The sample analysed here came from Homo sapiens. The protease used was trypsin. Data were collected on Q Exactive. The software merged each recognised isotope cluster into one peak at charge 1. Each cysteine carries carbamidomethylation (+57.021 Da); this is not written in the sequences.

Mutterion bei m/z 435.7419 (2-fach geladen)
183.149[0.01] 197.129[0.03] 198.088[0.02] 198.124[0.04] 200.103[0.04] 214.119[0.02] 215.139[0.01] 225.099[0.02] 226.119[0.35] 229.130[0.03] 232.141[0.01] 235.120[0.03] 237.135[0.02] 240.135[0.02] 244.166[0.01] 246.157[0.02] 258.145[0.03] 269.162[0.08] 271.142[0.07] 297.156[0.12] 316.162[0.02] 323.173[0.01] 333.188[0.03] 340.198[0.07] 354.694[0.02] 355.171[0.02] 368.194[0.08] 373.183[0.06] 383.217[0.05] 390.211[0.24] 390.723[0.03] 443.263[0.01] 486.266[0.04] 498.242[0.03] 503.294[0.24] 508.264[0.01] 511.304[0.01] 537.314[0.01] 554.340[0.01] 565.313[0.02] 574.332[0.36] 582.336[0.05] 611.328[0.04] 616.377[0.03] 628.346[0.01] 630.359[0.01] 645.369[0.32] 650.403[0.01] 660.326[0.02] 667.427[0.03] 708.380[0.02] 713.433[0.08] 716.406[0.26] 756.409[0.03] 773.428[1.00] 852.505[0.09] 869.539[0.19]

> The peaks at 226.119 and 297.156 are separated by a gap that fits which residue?
Gap 71.037: alanine (A), residue mass 71.037.

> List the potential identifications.
PGAAAIGSAR 0.99

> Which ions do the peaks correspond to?
198.124,a3
200.103,internal GAA
214.119,internal AAA
226.119,b3
229.130,y2-NH3
240.135,internal IGS-H2O
246.157,y2
258.145,internal IGS
269.162,a4
271.142,internal GAAA
297.156,b4
316.162,y3-NH3
333.188,y3
340.198,a5
368.194,b5
373.183,y4-NH3
390.211,y4
486.266,y5-NH3
503.294,y5
574.332,y6
628.346,y7-NH3
645.369,y7
716.406,y8
773.428,y9

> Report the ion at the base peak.
The m/z 773.428 peak is y9, meaning the last 9 residues (GAAAIGSAR), charge 1+.